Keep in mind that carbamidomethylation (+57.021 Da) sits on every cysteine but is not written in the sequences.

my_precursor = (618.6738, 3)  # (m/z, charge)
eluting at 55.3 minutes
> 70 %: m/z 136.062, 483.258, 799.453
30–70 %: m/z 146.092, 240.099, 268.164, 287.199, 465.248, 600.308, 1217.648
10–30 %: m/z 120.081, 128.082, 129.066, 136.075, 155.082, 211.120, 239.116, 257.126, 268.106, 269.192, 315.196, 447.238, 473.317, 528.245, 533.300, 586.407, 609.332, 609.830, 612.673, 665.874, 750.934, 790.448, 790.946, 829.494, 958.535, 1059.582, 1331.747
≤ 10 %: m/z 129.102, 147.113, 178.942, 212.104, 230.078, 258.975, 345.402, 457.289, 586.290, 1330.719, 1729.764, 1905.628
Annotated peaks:
| m/z | ion |
|---|---|
| 147.113 | y1+ +K |
| 473.317 | y4+ +GLR |
| 586.407 | y5+ +L |
| 829.494 | y7+ +NE |
| 958.535 | y8+ +E |
| 1059.582 | y9+ +T |
| 1217.648 | y11+ +GT |
| 609.332 | y11++ |
| 665.874 | y12++ +L |
| 750.934 | y14++ +GL |
| 799.453 | y15++ +P |
| 533.300 | y15+++ |
| 257.126 | b2+ +QQ |
| 129.102 | y1-H2O+ |
| 790.448 | y15-H2O++ |
| 790.946 | y15-NH3++ |
| 239.116 | b2-H2O+ |
| 240.099 | b2-NH3+ |
| 612.673 | precursor-H2O+++ |
| 268.164 | internal PGL |
| 609.830 | y11++ M+1 |
Candidates: {"QQPGLLGTTENELGLRK": "confident"}
Mods: none
Calculated monoisotopic mass: 1853.0007 Da
Mass error: -0.6 ppm
Intensity explained: 42%
Backbone bonds with an ion: 10 of 16
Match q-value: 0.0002
Organism: Aspergillus oryzae
Observed mass: 1853.000 Da
Order not fixed by the main ion series: G4-L5, G7-T8, N11-E12, G14-R16

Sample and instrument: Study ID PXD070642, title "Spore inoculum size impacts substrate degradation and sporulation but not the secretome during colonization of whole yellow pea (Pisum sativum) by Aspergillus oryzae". The study covers Lathyrus oleraceus and Aspergillus oryzae RIB40. Experimental condition: material: aqueous extract of colonized pea; time: 7 days; medium: whole yellow pea (solid-state fermentation). Digestion of the proteins employed trypsin. The experiment used Orbitrap Exploris 480 as its mass spectrometer.